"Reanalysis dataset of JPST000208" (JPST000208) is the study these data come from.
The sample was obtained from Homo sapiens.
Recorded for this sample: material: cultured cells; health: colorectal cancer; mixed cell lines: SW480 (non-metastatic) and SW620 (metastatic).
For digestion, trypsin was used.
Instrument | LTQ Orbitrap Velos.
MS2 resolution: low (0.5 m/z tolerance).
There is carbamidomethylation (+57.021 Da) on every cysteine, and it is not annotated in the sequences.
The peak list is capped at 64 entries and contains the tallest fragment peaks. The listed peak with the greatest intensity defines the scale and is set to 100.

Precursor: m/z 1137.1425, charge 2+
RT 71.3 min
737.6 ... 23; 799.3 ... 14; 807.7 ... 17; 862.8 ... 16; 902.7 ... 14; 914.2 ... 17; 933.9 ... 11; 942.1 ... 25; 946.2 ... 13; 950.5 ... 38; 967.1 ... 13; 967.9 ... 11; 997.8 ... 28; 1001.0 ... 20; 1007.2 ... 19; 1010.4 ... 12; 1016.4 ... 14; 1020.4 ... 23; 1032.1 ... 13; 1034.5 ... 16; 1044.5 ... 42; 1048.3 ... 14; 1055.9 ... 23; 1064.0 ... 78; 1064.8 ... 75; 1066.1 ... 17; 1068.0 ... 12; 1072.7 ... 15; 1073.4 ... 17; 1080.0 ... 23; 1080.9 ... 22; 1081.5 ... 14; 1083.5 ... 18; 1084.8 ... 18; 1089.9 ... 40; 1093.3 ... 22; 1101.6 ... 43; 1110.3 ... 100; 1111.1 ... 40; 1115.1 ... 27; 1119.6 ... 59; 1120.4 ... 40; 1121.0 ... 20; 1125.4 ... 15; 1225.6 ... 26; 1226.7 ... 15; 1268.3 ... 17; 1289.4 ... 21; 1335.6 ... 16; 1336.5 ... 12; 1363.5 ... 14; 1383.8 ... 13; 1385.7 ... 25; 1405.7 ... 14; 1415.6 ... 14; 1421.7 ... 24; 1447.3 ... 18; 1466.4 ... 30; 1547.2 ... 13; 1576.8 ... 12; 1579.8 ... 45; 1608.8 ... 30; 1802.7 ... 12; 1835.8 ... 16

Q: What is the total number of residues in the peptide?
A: Number of residues: 19.

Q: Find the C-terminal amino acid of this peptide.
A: Lysine [K].

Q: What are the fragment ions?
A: y9 at 1110.3, b18^2 at 1064.0, y13 at 1579.8, b16^2 at 950.5, y10 at 1225.6, b17^2 at 1007.2, b7 at 807.7, y15 at 1835.8, y11-H2O at 1335.6, y10 isotope at 1226.7, b8-H2O at 902.7, y7-NH3 at 799.3, y17^2 at 1032.1, y11-H2O isotope at 1336.5

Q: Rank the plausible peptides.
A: IPKVQKLLQDFFNGRDLNK (confidence 99%)

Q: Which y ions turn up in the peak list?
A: y9, y10, y13, y15 and y17.